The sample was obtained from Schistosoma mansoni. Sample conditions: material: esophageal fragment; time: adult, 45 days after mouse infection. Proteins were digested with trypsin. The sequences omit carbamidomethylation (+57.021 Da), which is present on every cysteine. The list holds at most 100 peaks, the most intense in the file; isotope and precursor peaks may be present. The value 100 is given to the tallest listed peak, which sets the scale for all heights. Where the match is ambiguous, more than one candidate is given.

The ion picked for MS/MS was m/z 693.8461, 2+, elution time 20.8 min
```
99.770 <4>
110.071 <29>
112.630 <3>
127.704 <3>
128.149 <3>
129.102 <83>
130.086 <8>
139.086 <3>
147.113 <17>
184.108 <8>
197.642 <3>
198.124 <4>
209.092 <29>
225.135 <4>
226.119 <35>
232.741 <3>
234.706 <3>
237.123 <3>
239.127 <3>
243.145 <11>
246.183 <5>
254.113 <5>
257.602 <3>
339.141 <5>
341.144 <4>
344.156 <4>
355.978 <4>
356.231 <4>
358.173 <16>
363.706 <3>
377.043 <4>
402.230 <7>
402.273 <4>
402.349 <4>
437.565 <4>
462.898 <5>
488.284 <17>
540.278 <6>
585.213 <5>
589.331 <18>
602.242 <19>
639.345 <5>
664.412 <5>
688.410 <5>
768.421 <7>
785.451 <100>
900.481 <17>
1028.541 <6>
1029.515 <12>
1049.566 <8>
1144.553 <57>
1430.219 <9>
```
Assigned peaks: 147.113: y1 +K, 246.183: y2 +V, 488.284: y4 +NQ, 589.331: y5 +T, 785.451: y7 +PV, 900.481: y8 +D, 1029.515: y9 +E, 1144.553: y10 +D, 243.145: b2 +NK, 358.173: b3 +D, 602.242: b5 +ED, 129.102: y1-H2O, 130.086: y1-NH3, 356.231: y3-H2O, 768.421: y7-NH3, 225.135: b2-H2O, 226.119: b2-NH3, 341.144: b3-NH3, 585.213: b5-NH3, 344.156: internal-TNQ, 540.278: internal-PVTNQ, 639.345: internal-PVTNQV
Plausible peptides:
  NKDEDPVTNQVK, 99%
Mods: none
Chemical formula: C57H95N17O23
Theoretical neutral mass: 1385.6787 Da
Precursor error: -0.7 ppm
Explained intensity: 71%
Backbone bonds with an ion: 8 of 11
Neutral mass: 1385.678 Da